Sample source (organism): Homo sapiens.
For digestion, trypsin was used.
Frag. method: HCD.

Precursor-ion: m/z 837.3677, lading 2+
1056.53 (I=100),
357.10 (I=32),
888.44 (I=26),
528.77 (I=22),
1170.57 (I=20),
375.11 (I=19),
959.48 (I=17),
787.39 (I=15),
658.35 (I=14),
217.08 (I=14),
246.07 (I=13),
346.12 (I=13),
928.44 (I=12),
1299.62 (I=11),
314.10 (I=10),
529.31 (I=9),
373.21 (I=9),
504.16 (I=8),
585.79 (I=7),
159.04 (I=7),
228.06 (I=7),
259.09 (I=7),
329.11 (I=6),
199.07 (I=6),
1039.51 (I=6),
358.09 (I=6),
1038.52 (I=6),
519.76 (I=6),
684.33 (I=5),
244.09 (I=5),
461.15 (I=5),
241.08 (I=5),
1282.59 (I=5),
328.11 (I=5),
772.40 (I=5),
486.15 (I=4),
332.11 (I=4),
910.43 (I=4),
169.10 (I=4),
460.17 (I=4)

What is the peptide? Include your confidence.
(+43.01)-DSEENPATEERPEK - 99%

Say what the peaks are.
y3+ at 373.21 | y4+ at 529.31 | y5+ at 658.35 | y6+ at 787.39 | y7+ at 888.44 | y8+ at 959.48 | y9+ at 1056.53 | y9++ at 528.77 | y10+ at 1170.57 | y10++ at 585.79 | y11+ at 1299.62 | b1+ at 159.04 | b2+ at 246.07 | b3+ at 375.11 | b4+ at 504.16 | y9-H2O+ at 1038.52 | y9-NH3+ at 1039.51 | y9-H2O++ at 519.76 | y11-NH3+ at 1282.59 | b2-H2O+ at 228.06 | b3-H2O+ at 357.10 | b4-H2O+ at 486.15 | internal-PA at 169.10 | internal-SE-H2O at 199.07 | internal-SE at 217.08 | internal-EE-H2O at 241.08 | internal-EN at 244.09 | internal-EE at 259.09 | internal-SEE-H2O at 328.11 | internal-SEE at 346.12 | internal-SEEN at 460.17 | internal-PATEER at 684.33